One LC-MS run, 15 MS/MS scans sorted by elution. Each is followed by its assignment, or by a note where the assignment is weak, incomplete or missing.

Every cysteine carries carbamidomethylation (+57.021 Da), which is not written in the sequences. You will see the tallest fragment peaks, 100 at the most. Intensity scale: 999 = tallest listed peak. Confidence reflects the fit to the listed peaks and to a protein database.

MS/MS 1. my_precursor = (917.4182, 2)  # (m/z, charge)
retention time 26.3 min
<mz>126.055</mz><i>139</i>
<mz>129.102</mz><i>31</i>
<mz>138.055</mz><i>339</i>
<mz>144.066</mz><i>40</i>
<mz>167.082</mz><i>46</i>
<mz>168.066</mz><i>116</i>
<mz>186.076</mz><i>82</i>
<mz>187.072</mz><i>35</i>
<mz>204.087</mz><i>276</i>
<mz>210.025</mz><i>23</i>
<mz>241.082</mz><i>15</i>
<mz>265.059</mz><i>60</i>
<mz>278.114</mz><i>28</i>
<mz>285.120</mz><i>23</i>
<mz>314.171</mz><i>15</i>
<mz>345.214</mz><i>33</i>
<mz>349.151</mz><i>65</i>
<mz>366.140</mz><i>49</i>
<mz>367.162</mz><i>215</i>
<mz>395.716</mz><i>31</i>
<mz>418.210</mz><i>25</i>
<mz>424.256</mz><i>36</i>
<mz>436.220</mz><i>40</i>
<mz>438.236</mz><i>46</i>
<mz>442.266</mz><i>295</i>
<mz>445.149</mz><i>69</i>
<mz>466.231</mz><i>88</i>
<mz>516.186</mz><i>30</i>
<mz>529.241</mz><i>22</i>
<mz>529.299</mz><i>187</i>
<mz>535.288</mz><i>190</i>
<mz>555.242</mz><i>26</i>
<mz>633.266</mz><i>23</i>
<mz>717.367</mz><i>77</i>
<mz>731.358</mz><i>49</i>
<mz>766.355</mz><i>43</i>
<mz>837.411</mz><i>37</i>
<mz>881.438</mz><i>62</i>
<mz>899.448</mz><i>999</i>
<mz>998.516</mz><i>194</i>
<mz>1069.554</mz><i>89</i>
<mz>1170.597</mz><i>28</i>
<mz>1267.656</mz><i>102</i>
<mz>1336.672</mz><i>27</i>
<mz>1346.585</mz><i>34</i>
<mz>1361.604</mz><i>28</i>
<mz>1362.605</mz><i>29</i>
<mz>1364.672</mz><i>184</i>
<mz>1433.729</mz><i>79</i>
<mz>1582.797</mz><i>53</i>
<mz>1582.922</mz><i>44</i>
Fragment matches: 899.448 = y9, 442.266 = y4, 998.516 = y10, 529.299 = y5, 1267.656 = y13, 1069.554 = y11, 1433.729 = y15-H3PO4, 717.367 = y15-H3PO4 2+, 881.438 = y9-H2O, 265.059 = int. PS[Phospho], 731.358 = y7, 766.355 = y15 2+, 837.411 = b9-H3PO4, 424.256 = y4-H2O, 345.214 = y3, 129.102 = y1-H2O, 1170.597 = y12, 1336.672 = y14-H3PO4, 555.242 = int. PASDSP, 285.120 = b3-H2O, 633.266 = int. PS[Phospho]PTAV
Likeliest peptide: SSQPS[Phospho]PTAVPASDSPPTK [99%]

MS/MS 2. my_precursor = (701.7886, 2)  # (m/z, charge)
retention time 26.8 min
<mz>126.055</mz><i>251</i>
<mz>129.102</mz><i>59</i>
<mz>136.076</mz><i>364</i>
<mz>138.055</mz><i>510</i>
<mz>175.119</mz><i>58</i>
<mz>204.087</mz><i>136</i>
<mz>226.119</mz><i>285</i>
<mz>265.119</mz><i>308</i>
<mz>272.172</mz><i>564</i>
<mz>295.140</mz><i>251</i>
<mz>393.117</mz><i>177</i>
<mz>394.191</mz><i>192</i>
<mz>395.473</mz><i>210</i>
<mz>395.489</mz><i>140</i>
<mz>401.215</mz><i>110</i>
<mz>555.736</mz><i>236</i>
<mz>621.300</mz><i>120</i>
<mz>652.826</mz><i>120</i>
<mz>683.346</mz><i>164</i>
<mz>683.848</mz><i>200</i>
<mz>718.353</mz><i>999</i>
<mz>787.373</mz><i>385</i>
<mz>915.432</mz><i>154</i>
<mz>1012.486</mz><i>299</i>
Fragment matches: 718.353 = y6, 272.172 = y2, 787.373 = y7-H3PO4, 136.076 = Imm-Y, 265.119 = a2, 1012.486 = y9-H3PO4, 226.119 = int. PQ, 555.736 = y9 2+, 394.191 = y7-H3PO4 2+, 393.117 = int. PQS[Phospho], 915.432 = y8-H3PO4, 621.300 = y5, 401.215 = y3, 175.119 = y1
Likeliest peptide: YEPQS[Phospho]PGYEPR [99%]

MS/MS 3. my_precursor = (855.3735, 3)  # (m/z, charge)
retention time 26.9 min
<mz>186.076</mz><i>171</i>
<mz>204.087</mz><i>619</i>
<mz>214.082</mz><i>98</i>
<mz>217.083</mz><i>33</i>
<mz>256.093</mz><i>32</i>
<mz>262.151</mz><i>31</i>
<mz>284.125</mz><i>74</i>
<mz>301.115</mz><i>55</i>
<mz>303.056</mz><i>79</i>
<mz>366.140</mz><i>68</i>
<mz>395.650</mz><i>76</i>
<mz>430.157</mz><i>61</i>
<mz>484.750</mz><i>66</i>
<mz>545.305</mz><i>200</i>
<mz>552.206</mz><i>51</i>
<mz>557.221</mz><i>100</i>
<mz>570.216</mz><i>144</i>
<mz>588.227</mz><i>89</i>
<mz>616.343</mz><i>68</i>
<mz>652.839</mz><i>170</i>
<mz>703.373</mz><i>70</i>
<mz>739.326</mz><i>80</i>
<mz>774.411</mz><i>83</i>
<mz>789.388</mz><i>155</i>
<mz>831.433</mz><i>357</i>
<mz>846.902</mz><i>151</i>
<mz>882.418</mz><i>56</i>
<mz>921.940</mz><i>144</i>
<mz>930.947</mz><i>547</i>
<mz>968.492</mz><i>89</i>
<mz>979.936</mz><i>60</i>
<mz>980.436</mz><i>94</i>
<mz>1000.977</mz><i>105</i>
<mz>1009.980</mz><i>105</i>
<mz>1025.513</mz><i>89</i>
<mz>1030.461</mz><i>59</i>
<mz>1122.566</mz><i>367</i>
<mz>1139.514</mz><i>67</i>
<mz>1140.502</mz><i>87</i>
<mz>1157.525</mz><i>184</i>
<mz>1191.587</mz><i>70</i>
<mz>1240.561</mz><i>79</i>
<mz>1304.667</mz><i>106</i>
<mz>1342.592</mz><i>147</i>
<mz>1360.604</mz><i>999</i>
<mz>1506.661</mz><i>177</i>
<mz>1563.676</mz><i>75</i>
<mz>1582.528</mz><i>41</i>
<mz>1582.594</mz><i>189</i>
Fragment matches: 930.947 = y20-H3PO4 2+, 1122.566 = y12, 831.433 = y9, 545.305 = y5, 652.839 = y14-H3PO4 2+, 789.388 = y17-H3PO4 2+, 846.902 = y18-H3PO4 2+, 1304.667 = y14-H3PO4, 1009.980 = y22-H3PO4 2+, 557.221 = int. PADTGD, 214.082 = b3-H2O, 980.436 = y20 2+ 13C, 1025.513 = y11, 588.227 = b7-H2O, 968.492 = y10, 774.411 = y8, 284.125 = int. PAD, 1191.587 = y13-H3PO4, 703.373 = y7, 616.343 = y6, 484.750 = y10 2+, 430.157 = b5-H2O, 979.936 = y20 2+, 1030.461 = y21 2+, 882.418 = y19-H3PO4 2+, 301.115 = b4-H2O, 217.083 = int. SE, 262.151 = y2
Likeliest peptide: SSGSEGTPADTGDLS[Phospho]PGHGASAPSVSR [99%]

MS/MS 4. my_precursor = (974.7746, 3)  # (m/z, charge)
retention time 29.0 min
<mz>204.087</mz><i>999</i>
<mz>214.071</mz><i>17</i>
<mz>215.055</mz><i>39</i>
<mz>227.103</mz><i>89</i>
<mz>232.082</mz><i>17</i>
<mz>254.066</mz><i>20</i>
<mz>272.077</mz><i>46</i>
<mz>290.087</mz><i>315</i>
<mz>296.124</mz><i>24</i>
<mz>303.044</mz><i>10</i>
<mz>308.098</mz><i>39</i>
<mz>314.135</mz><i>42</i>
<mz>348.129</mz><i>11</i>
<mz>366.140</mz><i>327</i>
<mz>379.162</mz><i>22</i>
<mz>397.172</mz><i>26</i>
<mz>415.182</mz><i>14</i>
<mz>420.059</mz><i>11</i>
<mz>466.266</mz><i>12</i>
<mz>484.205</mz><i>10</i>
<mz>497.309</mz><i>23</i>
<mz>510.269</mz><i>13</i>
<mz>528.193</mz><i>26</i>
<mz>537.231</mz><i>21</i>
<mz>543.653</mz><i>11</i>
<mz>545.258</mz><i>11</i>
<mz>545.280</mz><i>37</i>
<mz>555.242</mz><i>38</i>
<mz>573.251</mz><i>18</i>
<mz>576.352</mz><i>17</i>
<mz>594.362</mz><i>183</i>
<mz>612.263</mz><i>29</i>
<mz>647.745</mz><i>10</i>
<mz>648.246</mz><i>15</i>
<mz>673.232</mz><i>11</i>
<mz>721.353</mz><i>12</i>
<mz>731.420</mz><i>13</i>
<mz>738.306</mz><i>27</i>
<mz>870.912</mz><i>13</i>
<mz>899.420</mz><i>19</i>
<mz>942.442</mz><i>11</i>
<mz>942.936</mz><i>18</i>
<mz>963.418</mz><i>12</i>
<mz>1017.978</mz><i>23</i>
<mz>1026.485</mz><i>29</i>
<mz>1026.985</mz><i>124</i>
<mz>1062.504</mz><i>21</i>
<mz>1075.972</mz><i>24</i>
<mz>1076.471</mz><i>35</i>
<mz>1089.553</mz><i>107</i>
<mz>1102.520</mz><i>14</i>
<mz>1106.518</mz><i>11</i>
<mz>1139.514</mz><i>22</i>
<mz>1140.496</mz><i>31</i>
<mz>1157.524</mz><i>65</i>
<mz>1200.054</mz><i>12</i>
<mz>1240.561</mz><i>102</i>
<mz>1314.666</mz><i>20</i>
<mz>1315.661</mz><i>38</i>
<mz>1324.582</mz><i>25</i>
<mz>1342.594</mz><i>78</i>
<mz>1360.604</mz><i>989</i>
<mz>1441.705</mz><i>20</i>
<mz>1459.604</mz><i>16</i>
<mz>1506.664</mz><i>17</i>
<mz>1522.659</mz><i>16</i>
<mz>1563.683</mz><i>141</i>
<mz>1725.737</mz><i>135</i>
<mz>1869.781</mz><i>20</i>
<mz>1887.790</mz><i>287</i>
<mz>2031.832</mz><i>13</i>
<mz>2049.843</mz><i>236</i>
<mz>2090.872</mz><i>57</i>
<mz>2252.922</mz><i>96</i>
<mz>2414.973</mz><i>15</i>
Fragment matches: 594.362 = y6, 1089.553 = y10, 545.280 = y10 2+, 1026.485 = y21-H3PO4 2+, 497.309 = y5, 1314.666 = y12, 942.936 = y19-H3PO4 2+ 13C, 731.420 = y7, 942.442 = y19-H3PO4 2+
Likeliest peptide: SLPESTSAPASGPSDGS[Phospho]PQPCTHPPGPVK [55%]; alternatively SLPESTSAPAS[Phospho]GPSDGSPQPCTHPPGPVK [15%]; alternatively SLPESTSAPASGPS[Phospho]DGSPQPCTHPPGPVK [15%]

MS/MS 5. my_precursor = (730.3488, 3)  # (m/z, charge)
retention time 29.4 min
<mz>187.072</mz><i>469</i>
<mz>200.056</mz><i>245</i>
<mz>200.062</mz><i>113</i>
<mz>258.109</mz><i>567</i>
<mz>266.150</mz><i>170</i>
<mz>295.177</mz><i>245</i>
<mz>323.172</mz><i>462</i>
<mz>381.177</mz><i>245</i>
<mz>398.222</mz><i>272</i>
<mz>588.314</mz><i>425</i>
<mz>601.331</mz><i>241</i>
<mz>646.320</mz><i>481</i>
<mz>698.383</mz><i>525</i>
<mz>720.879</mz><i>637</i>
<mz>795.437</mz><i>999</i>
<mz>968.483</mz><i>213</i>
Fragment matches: 795.437 = y9, 720.879 = y16-H3PO4 2+, 258.109 = b3, 698.383 = y8, 187.072 = b2, 323.172 = int. APGP, 398.222 = y9 2+, 601.331 = y7, 266.150 = int. PAP
Likeliest peptide: GEAAPGPAPPAPEAT[Phospho]PPPASAAGK [90%]

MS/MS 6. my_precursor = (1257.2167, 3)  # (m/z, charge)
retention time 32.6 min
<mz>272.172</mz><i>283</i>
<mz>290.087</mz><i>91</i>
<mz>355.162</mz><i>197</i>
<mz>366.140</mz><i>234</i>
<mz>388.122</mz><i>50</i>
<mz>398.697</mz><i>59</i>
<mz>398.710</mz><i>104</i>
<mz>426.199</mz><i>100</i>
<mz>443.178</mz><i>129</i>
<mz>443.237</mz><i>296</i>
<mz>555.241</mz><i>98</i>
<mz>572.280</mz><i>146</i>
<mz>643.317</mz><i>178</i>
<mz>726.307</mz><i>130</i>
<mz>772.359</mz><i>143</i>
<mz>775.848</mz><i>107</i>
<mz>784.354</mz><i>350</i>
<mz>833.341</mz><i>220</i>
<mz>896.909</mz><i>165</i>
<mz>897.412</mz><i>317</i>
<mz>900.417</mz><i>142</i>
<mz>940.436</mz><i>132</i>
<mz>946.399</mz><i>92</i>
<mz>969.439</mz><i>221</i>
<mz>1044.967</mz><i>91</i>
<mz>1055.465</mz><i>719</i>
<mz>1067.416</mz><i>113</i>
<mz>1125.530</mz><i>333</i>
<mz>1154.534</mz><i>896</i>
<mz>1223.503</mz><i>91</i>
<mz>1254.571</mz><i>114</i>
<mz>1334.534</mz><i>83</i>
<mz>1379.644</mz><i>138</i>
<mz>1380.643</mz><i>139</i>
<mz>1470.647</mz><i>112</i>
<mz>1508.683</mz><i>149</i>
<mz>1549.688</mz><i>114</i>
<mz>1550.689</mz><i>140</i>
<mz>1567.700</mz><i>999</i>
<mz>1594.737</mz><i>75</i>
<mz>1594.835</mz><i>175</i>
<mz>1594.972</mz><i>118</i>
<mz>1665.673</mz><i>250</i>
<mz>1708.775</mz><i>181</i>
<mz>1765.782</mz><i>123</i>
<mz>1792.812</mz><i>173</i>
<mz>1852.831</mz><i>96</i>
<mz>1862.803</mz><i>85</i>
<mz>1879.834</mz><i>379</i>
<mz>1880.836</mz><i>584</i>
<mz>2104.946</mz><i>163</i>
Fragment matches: 1567.700 = y15-H3PO4, 1154.534 = b10, 1055.465 = b9, 1880.836 = b17 13C, 1879.834 = b17, 784.354 = y15-H3PO4 2+, 1125.530 = y11-H3PO4, 897.412 = y17-H3PO4 2+ 13C, 443.237 = y4, 272.172 = y2, 1665.673 = y15, 969.439 = y9-H3PO4, 833.341 = y15 2+, 355.162 = int. PQE, 1708.775 = b15, 643.317 = y6, 1792.812 = y17-H3PO4, 896.909 = y17-H3PO4 2+, 2104.946 = b19, 1508.683 = b13, 572.280 = y5, 772.359 = y7, 900.417 = y8, 1550.689 = b29-H3PO4 2+, 1380.643 = b12 13C, 1379.644 = b12, 940.436 = b8, 443.178 = int. PSEE, 1765.782 = b16, 1254.571 = y12-H3PO4, 1067.416 = y9, 1470.647 = y14-H3PO4, 426.199 = int. PQEA, 555.241 = int. PQEAE, 1223.503 = y11, 1862.803 = b17-NH3, 1334.534 = y12-H2O
Likeliest peptide: AEEDRPLEDVPQEAEGNPQPSEEGVS[Phospho]QEAEGNPR [99%]

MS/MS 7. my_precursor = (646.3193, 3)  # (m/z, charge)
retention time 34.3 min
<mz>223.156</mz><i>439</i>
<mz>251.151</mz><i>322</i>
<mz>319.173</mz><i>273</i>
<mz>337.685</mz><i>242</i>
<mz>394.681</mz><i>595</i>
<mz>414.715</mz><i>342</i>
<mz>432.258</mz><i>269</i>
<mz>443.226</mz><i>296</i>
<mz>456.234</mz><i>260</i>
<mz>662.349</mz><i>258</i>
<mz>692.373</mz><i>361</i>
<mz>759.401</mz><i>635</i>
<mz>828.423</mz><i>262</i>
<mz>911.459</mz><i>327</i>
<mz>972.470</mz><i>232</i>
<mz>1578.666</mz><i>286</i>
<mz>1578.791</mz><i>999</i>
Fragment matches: 759.401 = y7, 223.156 = a2, 692.373 = b7-H2O, 414.715 = y8-H3PO4 2+, 251.151 = b2, 319.173 = y3, 432.258 = y4, 828.423 = y8-H3PO4, 662.349 = y6
Likeliest peptide: HIISATSLSTS[Phospho]PTELGSR [85%]

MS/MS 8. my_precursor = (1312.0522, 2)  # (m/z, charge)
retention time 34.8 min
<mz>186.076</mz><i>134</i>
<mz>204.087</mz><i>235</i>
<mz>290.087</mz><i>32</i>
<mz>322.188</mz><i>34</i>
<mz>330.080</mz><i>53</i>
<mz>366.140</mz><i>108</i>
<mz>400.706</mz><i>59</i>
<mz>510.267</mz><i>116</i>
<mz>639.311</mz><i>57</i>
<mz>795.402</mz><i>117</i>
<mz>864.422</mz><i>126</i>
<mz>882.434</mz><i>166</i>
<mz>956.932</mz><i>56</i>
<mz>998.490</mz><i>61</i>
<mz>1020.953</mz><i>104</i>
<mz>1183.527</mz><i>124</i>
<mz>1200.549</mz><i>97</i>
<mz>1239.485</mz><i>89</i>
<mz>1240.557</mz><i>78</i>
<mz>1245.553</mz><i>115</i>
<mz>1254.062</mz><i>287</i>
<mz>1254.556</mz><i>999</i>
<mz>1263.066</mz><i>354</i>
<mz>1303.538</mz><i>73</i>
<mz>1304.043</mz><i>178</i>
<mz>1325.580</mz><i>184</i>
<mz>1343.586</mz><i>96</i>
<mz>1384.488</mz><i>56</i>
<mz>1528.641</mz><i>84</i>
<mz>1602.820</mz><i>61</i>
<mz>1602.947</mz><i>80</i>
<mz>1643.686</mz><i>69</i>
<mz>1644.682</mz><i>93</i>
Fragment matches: 1263.066 = precursor-H3PO4 2+, 1325.580 = y12-H3PO4, 1304.043 = precursor-NH3 2+ 13C, 882.434 = y8, 864.422 = y8-H2O, 1183.527 = b10-NH3, 795.402 = y7, 510.267 = y4, 1020.953 = y18-H3PO4 2+, 1200.549 = b10, 1644.682 = b14-H3PO4 13C, 1303.538 = precursor-NH3 2+, 1643.686 = b14-H3PO4, 998.490 = b8, 639.311 = y5, 322.188 = y2
Likeliest peptide: QQIDELRDSDS[Phospho]VCDSGVETSFR [55%]; alternatively QQIDELRDSDSVCDS[Phospho]GVETSFR [30%]

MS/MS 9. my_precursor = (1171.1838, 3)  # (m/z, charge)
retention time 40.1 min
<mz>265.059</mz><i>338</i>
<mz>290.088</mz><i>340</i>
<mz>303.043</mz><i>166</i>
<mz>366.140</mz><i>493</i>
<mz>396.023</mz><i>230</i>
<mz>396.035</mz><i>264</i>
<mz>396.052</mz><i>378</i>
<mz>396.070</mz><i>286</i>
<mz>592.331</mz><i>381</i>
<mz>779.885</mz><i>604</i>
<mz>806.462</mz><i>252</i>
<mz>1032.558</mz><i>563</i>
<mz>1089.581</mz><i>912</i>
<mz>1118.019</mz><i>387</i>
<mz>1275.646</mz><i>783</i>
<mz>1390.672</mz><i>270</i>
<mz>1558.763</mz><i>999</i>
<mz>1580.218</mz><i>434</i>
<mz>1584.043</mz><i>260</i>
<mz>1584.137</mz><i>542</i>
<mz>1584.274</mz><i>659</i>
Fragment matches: 1558.763 = y16, 1089.581 = y11, 1275.646 = y13, 779.885 = y16 2+, 1032.558 = y10, 592.331 = y6, 265.059 = int. PS[Phospho], 1390.672 = y14, 806.462 = y8
Likeliest peptide: GEPS[Phospho]PTWESNITEKDSDPADGEGPETLSSALSK [35%]; alternatively GEPSPTWES[Phospho]NITEKDSDPADGEGPETLSSALSK [10%]; alternatively GEPSPTWESNIT[Phospho]EKDSDPADGEGPETLSSALSK [5%]; alternatively GEPSPT[Phospho]WESNITEKDSDPADGEGPETLSSALSK [5%]

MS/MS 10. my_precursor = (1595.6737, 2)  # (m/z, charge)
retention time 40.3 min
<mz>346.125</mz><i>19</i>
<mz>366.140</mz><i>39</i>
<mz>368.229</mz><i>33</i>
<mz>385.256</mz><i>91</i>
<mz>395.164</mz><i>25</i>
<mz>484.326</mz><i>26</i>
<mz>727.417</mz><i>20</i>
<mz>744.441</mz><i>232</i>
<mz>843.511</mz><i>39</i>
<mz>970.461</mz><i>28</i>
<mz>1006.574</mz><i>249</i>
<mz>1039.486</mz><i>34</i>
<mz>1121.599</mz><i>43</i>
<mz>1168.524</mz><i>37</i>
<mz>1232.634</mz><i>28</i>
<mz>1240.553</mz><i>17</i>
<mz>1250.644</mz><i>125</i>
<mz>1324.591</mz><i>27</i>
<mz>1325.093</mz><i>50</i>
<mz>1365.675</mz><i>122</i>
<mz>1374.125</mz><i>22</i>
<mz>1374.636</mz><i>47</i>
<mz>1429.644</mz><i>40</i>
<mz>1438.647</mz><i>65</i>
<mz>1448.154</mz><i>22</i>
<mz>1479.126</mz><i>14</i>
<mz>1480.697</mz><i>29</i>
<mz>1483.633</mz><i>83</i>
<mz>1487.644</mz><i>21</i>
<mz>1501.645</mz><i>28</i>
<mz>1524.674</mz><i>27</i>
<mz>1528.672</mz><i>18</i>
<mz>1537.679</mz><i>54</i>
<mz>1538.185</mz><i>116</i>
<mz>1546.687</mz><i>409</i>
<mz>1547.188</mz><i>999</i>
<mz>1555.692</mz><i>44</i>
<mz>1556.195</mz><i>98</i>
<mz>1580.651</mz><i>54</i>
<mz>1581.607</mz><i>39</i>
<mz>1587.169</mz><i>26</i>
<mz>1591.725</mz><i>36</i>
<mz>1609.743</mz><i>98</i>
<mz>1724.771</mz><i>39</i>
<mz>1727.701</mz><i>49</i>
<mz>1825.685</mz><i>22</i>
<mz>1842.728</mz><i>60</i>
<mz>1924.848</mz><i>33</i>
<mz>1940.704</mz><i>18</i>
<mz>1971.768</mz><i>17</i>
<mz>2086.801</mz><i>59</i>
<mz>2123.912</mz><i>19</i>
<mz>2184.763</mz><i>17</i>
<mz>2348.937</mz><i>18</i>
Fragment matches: 1547.188 = precursor-H3PO4 2+ 13C, 1546.687 = precursor-H3PO4 2+, 1006.574 = y8, 744.441 = y6, 1250.644 = y10, 1365.675 = y11, 1609.743 = y13, 385.256 = y3, 1483.633 = b15-H3PO4, 1438.647 = y26-H3PO4 2+, 1842.728 = b18-H3PO4, 2086.801 = b20-H3PO4, 1325.093 = y24-H3PO4 2+ 13C, 1727.701 = b17-H3PO4, 1374.636 = y25-H3PO4 2+ 13C, 1121.599 = y9, 1581.607 = b15, 843.511 = y7, 1724.771 = y14, 1168.524 = b12-H3PO4, 1591.725 = y13-H2O, 1039.486 = b11-H3PO4, 368.229 = y3-NH3, 1924.848 = y16, 1480.697 = y12, 970.461 = b10, 1232.634 = y10-H2O, 1324.591 = y24-H3PO4 2+, 1587.169 = precursor-NH3 2+, 484.326 = y4, 1825.685 = b17, 1374.125 = y25-H3PO4 2+, 1487.644 = y26 2+, 727.417 = y6-NH3, 346.125 = b3, 2348.937 = b22-H3PO4, 1940.704 = b18, 1240.553 = y22-H3PO4 2+, 2184.763 = b20, 1971.768 = b19-H3PO4, 1479.126 = y26-NH3 2+
Likeliest peptide: TDEVPAGGSRS[Phospho]EAEDEDDEDYVPYVPLR [95%]; alternatively TDEVPAGGS[Phospho]RSEAEDEDDEDYVPYVPLR [5%]

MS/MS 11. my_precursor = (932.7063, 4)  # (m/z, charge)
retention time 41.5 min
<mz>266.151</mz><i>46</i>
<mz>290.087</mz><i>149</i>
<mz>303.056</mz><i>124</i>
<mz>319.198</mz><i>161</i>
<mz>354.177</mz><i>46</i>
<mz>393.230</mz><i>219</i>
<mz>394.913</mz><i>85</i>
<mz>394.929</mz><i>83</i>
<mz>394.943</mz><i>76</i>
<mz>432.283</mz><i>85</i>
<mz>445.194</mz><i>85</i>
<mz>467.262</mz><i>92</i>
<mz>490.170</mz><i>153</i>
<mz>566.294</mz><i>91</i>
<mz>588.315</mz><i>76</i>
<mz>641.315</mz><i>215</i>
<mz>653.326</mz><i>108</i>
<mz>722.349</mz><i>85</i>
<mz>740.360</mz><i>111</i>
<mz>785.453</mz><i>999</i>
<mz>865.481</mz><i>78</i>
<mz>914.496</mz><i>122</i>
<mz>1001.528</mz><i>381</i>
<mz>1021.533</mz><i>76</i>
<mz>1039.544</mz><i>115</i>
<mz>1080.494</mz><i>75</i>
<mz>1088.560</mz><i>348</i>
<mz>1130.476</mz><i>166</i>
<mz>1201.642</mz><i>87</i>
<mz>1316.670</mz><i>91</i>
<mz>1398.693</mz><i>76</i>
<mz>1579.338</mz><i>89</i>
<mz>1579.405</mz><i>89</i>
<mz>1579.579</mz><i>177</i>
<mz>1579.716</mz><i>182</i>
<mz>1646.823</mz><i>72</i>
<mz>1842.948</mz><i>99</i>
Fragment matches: 785.453 = y7, 1001.528 = y9, 1088.560 = y10, 393.230 = y7 2+, 641.315 = int. PVSELD, 319.198 = y3, 914.496 = y8, 1039.544 = b12, 467.262 = int. PQQL, 1316.670 = y12, 1201.642 = y11, 445.194 = int. SELD, 432.283 = y4, 865.481 = b10, 1021.533 = b12-H2O, 354.177 = int. PQQ, 266.151 = int. PPA
Likeliest peptide: LVSPPASAAASSPSSS[Phospho]PSPQPVSELDLSSEPQQLTAK [30%]; alternatively LVSPPASAAASSPSSSPS[Phospho]PQPVSELDLSSEPQQLTAK [30%]; alternatively LVSPPASAAASSPSSSPSPQPVS[Phospho]ELDLSSEPQQLTAK [5%]; alternatively LVSPPASAAASSPSS[Phospho]SPSPQPVSELDLSSEPQQLTAK [5%]

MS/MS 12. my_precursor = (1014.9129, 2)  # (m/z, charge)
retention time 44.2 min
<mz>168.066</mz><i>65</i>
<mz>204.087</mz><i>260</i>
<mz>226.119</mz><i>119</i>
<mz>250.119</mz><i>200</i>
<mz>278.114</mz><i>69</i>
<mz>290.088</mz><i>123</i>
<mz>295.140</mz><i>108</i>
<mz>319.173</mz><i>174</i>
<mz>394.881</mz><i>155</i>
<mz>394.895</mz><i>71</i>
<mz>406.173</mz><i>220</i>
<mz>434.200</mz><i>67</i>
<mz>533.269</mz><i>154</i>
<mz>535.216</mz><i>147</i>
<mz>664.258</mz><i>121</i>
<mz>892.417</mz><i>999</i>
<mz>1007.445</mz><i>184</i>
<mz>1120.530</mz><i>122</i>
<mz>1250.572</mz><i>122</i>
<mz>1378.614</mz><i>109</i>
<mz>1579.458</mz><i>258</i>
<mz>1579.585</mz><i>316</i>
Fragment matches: 892.417 = y8, 1007.445 = y9, 319.173 = y3, 533.269 = y5, 1120.530 = y10, 226.119 = int. PQ, 1378.614 = y12, 434.200 = y4
Likeliest peptide: ES[Phospho]PQEEEIDPFDVDSGR [90%]

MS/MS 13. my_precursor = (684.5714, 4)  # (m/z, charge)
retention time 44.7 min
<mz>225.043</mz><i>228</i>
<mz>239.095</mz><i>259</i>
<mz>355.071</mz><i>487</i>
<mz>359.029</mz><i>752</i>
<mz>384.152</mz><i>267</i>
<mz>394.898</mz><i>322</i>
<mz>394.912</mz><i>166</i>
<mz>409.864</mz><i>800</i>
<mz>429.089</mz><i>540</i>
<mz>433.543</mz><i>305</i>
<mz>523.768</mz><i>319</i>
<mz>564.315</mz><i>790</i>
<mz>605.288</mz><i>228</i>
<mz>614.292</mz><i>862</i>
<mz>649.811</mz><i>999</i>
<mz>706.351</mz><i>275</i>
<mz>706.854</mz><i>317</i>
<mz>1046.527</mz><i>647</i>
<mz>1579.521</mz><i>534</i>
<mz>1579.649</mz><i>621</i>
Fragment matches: 649.811 = y11 2+, 614.292 = y10 2+, 409.864 = y10 3+, 429.089 = b3, 433.543 = y11 3+, 605.288 = y10-H2O 2+
Likeliest peptide: S[Phospho]M[Oxidation]NKSIHIVVTMAKSLENS[Phospho]VENK [30%]; alternatively SM[Oxidation]NKS[Phospho]IHIVVTMAKSLENS[Phospho]VENK [5%]; alternatively SM[Oxidation]NKSIHIVVTMAKS[Phospho]LENS[Phospho]VENK [5%]; alternatively S[Phospho]M[Oxidation]NKSIHIVVTMAKS[Phospho]LENSVENK [5%]

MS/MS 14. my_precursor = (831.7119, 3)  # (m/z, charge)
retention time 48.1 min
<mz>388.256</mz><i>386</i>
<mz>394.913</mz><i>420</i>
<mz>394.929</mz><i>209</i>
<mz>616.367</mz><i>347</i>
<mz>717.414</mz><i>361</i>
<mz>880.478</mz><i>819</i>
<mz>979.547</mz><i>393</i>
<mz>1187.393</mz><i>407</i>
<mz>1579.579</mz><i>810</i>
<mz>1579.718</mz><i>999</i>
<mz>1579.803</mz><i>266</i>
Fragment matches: 880.478 = y7, 1187.393 = b10, 979.547 = y8, 388.256 = y3, 717.414 = y6, 616.367 = y5
Likeliest peptide: NSITDS[Phospho]QMDDVEVVYTIDIQK [40%]; alternatively NS[Phospho]ITDSQMDDVEVVYTIDIQK [30%]; alternatively NSIT[Phospho]DSQMDDVEVVYTIDIQK [20%]

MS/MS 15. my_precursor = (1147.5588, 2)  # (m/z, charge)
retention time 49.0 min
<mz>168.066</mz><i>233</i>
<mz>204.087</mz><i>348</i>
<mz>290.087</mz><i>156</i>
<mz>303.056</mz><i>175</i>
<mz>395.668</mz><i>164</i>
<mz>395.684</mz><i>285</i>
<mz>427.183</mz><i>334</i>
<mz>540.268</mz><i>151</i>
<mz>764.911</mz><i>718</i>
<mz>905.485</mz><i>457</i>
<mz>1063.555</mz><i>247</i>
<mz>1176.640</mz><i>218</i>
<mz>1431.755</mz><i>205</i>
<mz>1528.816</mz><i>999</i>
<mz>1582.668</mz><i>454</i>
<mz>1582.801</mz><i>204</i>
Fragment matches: 1528.816 = y15, 764.911 = y15 2+, 905.485 = y8, 427.183 = b4-H3PO4, 1063.555 = y10, 1176.640 = y11, 1431.755 = y14, 540.268 = b5-H3PO4
Likeliest peptide: S[Phospho]IEDLQPPSALSAPFTNSLAR [90%]

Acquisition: Biological source: Homo sapiens. Sample conditions: strain: U2OS; material: cells; genotype: stable HA-RelA expression; treatment: etoposide; dose: 50 µM; time: 30 min; medium: DMEM with 10% FBS; extract: anti-HA RelA immunoprecipitation, TiO2 phosphopeptide enrichment. Digestion of the proteins employed trypsin. Mass spectrometer Q Exactive HF, fragmentation HCD.